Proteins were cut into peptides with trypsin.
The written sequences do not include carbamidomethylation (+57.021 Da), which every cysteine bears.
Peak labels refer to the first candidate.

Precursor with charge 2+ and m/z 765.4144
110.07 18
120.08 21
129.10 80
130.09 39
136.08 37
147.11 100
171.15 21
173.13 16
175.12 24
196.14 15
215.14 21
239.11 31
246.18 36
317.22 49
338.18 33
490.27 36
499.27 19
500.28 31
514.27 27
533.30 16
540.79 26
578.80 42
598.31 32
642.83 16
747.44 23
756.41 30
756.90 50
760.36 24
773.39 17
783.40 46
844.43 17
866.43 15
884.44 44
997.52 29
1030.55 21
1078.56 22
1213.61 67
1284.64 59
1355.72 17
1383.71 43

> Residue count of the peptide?
Residue count: 14.

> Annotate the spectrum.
[(129.10, "y1-H2O"), (130.09, "y1-NH3"), (147.11, "y1"), (215.14, "internal LT"), (246.18, "y2"), (317.22, "y3"), (490.27, "b9-H2O++"), (499.27, "b9++"), (500.28, "b4"), (533.30, "y5"), (540.79, "b10-H2O++"), (598.31, "b11-H2O++"), (642.83, "b12++"), (756.41, "precursor-H2O++"), (756.90, "precursor-NH3++"), (783.40, "b7"), (866.43, "b8-H2O"), (884.44, "b8"), (997.52, "b9"), (1030.55, "y10"), (1213.61, "b11"), (1284.64, "b12"), (1355.72, "y13-H2O"), (1383.71, "b13")]

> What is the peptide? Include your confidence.
RLTEPADTITDAVK
Reliability: confident
Not ruled out: -

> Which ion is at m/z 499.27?
Assignment for m/z 499.27: b9++, i.e. the first 9 residues (RLTEPADTI), charge 2+.

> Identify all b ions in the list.
b4, b7, b8, b9, b11, b12 and b13.